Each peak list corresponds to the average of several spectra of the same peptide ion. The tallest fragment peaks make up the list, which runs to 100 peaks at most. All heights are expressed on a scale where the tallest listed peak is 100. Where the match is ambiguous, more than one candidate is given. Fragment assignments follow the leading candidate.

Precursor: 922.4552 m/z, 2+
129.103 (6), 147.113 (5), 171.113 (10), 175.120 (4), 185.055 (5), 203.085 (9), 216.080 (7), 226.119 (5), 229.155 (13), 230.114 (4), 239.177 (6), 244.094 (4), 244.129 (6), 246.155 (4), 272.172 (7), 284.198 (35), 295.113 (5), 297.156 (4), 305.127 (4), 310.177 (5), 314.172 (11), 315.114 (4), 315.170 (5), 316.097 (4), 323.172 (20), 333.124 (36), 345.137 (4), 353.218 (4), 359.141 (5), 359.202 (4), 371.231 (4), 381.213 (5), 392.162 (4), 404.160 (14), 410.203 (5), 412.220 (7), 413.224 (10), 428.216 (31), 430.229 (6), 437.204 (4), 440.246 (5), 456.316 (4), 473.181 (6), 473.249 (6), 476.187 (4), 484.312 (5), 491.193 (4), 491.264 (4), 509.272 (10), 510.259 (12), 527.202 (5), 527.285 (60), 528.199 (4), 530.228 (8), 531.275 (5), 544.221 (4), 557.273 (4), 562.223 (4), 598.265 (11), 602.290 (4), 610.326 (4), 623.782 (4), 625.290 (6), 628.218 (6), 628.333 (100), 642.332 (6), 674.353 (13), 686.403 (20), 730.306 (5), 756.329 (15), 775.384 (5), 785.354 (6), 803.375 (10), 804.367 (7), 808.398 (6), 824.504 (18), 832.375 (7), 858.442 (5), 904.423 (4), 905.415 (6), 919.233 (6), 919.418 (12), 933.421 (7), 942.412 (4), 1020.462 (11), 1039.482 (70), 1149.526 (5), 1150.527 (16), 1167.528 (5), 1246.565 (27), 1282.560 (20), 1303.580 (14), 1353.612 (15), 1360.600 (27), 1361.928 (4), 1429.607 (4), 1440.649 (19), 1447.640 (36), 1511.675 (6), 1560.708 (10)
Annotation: y1 = 175.120 | y2 = 272.172 | y3 = 359.202 | y4 = 473.249 | y5 = 602.290 | y7 = 832.375 | y8 = 933.421 | y9 = 1020.462 | y11 = 1246.565 | y11++ = 623.782 | y12 = 1303.580 | y13 = 1360.600 | y14 = 1447.640 | y15 = 1560.708 | b2 = 171.113 | b3 = 284.198 | b5 = 484.312 | y14-H2O = 1429.607 | a5 = 456.316 | internal LSGG = 315.170 | internal ILSG = 371.231
Peptide call: GIILSGGPESTTEENSPR (confidence 0.99)
Modifications: none
Theoretical neutral mass: 1842.8959 Da
Share of listed intensity explained: 22%
From protein: GMP synthase [glutamine-hydrolyzing] (guaA, P04079)
Position in protein: 53-70

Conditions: Species of origin: Escherichia coli. Method used for fragmentation: HCD.